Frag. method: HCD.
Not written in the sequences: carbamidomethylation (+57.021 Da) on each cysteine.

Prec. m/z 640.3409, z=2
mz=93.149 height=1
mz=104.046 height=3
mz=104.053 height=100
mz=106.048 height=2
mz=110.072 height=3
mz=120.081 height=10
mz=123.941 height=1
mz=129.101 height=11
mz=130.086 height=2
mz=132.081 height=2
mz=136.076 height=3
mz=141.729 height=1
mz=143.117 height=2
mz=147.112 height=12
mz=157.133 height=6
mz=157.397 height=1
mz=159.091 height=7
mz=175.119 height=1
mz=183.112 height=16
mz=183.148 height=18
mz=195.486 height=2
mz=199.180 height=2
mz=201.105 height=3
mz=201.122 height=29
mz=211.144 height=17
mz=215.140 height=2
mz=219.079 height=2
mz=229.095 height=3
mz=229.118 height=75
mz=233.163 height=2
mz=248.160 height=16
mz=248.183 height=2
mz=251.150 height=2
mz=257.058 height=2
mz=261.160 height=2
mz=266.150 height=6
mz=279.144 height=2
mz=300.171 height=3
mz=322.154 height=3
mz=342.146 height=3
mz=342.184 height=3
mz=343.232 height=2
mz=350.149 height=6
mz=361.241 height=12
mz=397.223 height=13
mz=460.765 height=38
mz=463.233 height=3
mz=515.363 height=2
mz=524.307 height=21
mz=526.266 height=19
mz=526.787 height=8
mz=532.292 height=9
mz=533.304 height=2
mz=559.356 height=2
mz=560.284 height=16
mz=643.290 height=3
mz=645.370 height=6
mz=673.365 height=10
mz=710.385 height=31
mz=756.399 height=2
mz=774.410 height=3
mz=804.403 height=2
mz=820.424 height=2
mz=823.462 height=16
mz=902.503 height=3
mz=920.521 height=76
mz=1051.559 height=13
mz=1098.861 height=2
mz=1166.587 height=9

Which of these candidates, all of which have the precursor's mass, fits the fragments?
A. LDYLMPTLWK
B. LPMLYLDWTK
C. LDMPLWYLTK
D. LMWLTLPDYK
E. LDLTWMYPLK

It is C, LDMPLWYLTK. Looking at matched b and y ions, we get 4 for A, 5 for B, 11 for C, 2 for D and 4 for E.

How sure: very high, 99%
Ions assigned:
y1 +K: 147.112
y2 +T: 248.160
y3 +L: 361.241
y4 +Y: 524.307
y5 +W: 710.385
y6 +L: 823.462
y7 +P: 920.521
y7++: 460.765
y8 +M: 1051.559
y9 +D: 1166.587
b2 +LD: 229.118
y1-H2O: 129.101
y1-NH3: 130.086
y3-H2O: 343.232
y7-H2O: 902.503
b3-H2O: 342.146
a2: 201.122
internal PL-CO: 183.148
internal PL: 211.144
internal LT: 215.140
internal LW: 300.171
internal WY-CO: 322.154
internal MPL: 342.184
internal WY: 350.149
internal PLW: 397.223
internal LWY: 463.233
internal PLWY: 560.284
internal PLWYL: 673.365
internal PLWYLT: 774.410
imm M: 104.053
imm Y: 136.076
imm W: 159.091